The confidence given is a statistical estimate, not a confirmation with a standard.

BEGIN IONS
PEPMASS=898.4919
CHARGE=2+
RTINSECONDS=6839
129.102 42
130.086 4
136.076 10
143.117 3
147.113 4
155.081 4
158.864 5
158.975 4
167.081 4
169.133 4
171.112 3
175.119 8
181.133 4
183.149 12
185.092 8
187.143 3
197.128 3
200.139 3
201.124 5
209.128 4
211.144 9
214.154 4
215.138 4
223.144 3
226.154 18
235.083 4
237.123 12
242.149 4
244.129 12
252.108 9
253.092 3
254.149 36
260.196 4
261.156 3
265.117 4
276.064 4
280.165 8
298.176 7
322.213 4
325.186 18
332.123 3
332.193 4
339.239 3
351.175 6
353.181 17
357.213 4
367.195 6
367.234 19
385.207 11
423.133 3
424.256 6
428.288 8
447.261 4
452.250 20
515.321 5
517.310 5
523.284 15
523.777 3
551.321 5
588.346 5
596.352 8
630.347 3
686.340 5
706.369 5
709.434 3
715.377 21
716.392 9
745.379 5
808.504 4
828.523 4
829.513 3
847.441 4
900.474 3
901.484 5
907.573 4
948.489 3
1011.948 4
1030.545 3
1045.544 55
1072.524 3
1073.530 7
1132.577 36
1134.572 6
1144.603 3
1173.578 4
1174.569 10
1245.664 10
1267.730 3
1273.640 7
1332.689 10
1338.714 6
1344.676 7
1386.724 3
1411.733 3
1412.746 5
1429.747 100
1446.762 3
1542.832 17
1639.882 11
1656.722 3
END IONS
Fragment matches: 175.119 (y1 +R) | 517.310 (y5) | 588.346 (y6 +A) | 847.441 (y8 +MQ) | 948.489 (y9 +T) | 1045.544 (y10 +P) | 1132.577 (y11 +S) | 1245.664 (y12 +L) | 1332.689 (y13 +S) | 1429.747 (y14 +P) | 715.377 (y14 2+) | 1542.832 (y15 +L) | 1639.882 (y16 +P) | 254.149 (b2 +(cam)-VP) | 367.234 (b3 +L) | 551.321 (b5 +PS) | 1411.733 (y14-H2O) | 706.369 (y14-H2O 2+) | 129.102 (a1) | 226.154 (a2) | 339.239 (a3) | 167.081 (int. PS-H2O) | 183.149 (int. PL-CO) | 185.092 (int. PS) | 187.143 (int. TI-CO) | 197.128 (int. TI-H2O) | 201.124 (int. SL) | 211.144 (int. PL) | 215.138 (int. TI) | 280.165 (int. LPS-H2O) | 298.176 (int. LPS) | 385.207 (int. PSLS) | 1412.746 (y14-H2O 13C)
Possible peptides: {"(cam)-VPLPSLSPTMQAGTIAR": "80%"}

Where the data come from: Species of origin: Mus musculus. Sample details: genotype: wild type. Enzyme: trypsin. Note that the data were acquired on Q Exactive Plus with HCD fragmentation.